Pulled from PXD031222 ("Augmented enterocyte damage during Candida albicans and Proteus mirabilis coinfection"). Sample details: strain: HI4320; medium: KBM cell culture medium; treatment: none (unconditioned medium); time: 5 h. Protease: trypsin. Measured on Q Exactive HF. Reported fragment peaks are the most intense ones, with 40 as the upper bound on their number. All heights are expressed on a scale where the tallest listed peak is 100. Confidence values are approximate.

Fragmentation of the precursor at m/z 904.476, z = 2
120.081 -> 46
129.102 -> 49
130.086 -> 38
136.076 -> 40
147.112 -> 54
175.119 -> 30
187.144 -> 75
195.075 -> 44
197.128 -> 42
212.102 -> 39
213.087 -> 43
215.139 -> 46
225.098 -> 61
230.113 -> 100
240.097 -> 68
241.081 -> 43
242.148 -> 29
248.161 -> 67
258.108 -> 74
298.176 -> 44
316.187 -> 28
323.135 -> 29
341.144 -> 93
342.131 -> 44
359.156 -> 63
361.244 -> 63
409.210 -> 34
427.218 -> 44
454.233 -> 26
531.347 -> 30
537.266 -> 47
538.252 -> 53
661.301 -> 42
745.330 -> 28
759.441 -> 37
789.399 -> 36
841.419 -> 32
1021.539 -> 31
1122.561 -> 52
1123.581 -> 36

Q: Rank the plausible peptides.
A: QETLTLTFDNNGILTK (prob. 99%)

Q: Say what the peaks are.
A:
immonium F	120.081
y1-H2O	129.102
y1-NH3	130.086
y1	147.112
internal TL-CO	187.144
internal TL-H2O	197.128
internal TL	215.139
a2	230.113
b2-H2O	240.097
b2-NH3	241.081
y2	248.161
b2	258.108
internal TLT-H2O	298.176
internal TLT	316.187
b3-H2O	341.144
b3-NH3	342.131
b3	359.156
y3	361.244
b4-H2O	454.233
y5	531.347
y7	759.441
y9	1021.539
y10	1122.561

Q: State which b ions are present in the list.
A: b2 and b3.

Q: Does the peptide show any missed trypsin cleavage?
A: The peptide contains none.

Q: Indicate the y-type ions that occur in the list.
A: y1, y2, y3, y5, y7, y9 and y10.

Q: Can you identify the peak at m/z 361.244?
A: The ion at m/z 361.244 is y3, corresponding to the last 3 residues (LTK), charge 1+.